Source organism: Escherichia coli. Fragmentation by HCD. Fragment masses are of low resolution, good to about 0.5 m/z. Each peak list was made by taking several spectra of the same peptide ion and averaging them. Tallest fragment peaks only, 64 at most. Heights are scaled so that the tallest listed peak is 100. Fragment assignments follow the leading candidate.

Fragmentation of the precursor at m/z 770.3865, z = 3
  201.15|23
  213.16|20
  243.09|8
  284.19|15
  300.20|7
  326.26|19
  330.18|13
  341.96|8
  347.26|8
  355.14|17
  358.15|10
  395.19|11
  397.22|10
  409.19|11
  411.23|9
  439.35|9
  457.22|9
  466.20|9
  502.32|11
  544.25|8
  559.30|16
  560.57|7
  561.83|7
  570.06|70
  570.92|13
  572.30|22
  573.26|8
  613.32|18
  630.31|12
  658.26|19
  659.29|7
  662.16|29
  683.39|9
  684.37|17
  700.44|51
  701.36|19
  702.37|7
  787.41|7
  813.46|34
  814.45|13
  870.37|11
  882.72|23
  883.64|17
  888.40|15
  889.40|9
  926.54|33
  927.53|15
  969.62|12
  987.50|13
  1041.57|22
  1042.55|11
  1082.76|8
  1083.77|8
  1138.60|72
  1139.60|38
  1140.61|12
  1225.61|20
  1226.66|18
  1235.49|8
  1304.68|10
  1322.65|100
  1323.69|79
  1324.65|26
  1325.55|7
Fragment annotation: 409.19: y3 +FSR, 572.30: y4 +Y, 700.44: y5 +Q, 813.46: y6 +I, 926.54: y7 +L, 1041.57: y8 +D, 1138.60: y9 +P, 570.06: y9^2+, 1225.61: y10 +S, 1322.65: y11 +P, 662.16: y11^2+, 201.15: b2 +SL, 330.18: b3 +E, 684.37: b7, 888.40: b9 +FG, 987.50: b10 +V, 1304.68: y11-H2O, 870.37: b9-H2O, 613.32: b6 or y10^2+, 683.39: y5-NH3 or b14-H2O^2+, 573.26: y4 iso1, 701.36: y5 iso1, 814.45: y6 iso1, 889.40: b9 iso1, 927.53: y7 iso1, 1042.55: y8 iso1, 1139.60: y9 iso1, 1226.66: y10 iso1, 1323.69: y11 iso1
Call: SLEPDAAFGVPSPDLIQYFSR - 99%
Modifications: none | Chemical formula: C106H157N25O33 | Share of listed intensity explained: 67% | Backbone bonds with an ion: 13 of 20 | Protein: FKBP-type 16 kDa peptidyl-prolyl cis-trans isomerase (fkpB, P0AEM0)